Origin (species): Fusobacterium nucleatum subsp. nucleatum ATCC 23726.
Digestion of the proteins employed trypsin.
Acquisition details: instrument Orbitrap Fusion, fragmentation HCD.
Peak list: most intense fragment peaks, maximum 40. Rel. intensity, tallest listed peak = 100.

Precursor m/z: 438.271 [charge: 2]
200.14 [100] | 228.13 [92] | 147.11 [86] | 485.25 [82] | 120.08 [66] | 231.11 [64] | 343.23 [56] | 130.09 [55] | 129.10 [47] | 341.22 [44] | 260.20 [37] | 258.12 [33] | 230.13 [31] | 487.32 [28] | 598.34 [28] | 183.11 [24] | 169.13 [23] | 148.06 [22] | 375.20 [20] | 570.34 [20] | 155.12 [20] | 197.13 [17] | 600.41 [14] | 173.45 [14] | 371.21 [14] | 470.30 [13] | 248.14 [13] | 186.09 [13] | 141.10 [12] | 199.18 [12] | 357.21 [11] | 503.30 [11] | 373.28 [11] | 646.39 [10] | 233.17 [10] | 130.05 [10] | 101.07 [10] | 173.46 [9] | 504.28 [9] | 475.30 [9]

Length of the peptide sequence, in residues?
It contains 7 residues.

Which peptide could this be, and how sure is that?
QFINLIK (confident, 99%)

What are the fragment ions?
101.07 a1 | 120.08 Imm-F | 129.10 y1-H2O | 130.09 y1-NH3 | 147.11 y1 | 200.14 IN-CO internal | 228.13 IN internal | 248.14 a2 | 258.12 b2-H2O | 260.20 y2 | 341.22 INL internal | 371.21 b3-H2O | 373.28 y3 | 375.20 FIN internal | 470.30 y4-NH3 | 485.25 b4-H2O | 487.32 y4 | 598.34 b5-H2O | 600.41 y5

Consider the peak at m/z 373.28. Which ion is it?
The annotation at m/z 373.28 is y3, which stands for the last 3 residues (LIK), charge 1+.

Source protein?
V-type ATP synthase subunit D (atpD, Q8RI80), residues 40 to 46.